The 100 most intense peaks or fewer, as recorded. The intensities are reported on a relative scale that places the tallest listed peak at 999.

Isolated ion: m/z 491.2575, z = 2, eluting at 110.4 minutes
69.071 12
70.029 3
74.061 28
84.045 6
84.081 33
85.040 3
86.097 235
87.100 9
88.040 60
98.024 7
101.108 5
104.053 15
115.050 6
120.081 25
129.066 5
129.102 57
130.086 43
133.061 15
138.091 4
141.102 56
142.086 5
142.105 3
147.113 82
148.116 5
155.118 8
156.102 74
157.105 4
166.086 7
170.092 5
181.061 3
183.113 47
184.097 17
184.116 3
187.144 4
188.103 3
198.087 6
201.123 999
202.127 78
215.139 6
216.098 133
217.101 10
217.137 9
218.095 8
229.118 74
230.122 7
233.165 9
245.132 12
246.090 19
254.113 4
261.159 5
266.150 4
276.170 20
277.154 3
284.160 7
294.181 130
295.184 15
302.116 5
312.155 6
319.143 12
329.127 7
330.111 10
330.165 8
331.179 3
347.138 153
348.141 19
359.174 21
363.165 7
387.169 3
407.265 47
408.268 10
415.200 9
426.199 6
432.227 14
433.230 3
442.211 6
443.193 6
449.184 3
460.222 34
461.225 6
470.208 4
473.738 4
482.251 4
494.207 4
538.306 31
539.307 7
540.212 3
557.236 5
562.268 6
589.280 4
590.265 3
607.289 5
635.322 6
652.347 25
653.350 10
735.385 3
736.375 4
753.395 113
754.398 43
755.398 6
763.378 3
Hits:
1. DITNMLFK (99%)
Calculated monoisotopic mass: 980.5001 Da | Intensity explained: 86% | Taxon: Dicentrarchus labrax | Precursor neutral mass: 980.500 Da
Fragment ions: 201.123 is a2; 86.097 is L/I immonium; 347.138 is internal TNM; 216.098 is internal TN; 294.181 is y2; 753.395 is y6; 147.113 is y1; 202.127 is a2 M+1; 229.118 is b2; 88.040 is a1; 129.102 is y1-H2O; 407.265 is y3; 130.086 is y1-NH3; 754.398 is y6 M+1; 460.222 is internal ITNM; 84.081 is K-NH3 immonium; 538.306 is y4; 74.061 is T immonium; 120.081 is F immonium; 652.347 is y5; 359.174 is internal NML; 276.170 is y2-H2O; 348.141 is internal TNM M+1; 246.090 is internal NM; 295.184 is y2 M+1; 104.053 is M immonium; 245.132 is internal ML; 653.350 is y5 M+1; 408.268 is y3 M+1; 217.101 is internal TN M+1; 87.100 is L/I immonium M+1; 217.137 is internal ML-CO; 233.165 is internal LF-CO; 218.095 is internal NM-CO; 330.165 is b3; 329.127 is internal TNM-H2O; 539.307 is y4 M+1; 230.122 is b2 M+1; 198.087 is internal TN-H2O; 635.322 is y5-NH3; 461.225 is internal ITNM M+1; 312.155 is b3-H2O; 426.199 is b4-H2O; 755.398 is y6 M+2; 215.139 is internal IT; 557.236 is b5-H2O; 148.116 is y1 M+1; 261.159 is internal LF; 101.108 is K immonium; 187.144 is internal IT-CO; 736.375 is y6-NH3; 482.251 is parent-H2O^2; 735.385 is y6-H2O; 277.154 is y2-NH3; 188.103 is internal TN-CO

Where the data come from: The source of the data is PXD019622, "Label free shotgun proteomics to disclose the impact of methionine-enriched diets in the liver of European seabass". The sample analysed here came from Dicentrarchus labrax. Sample conditions: material: liver; time: 85 days of feeding. Cleavage enzyme: trypsin. Data were collected on Q Exactive.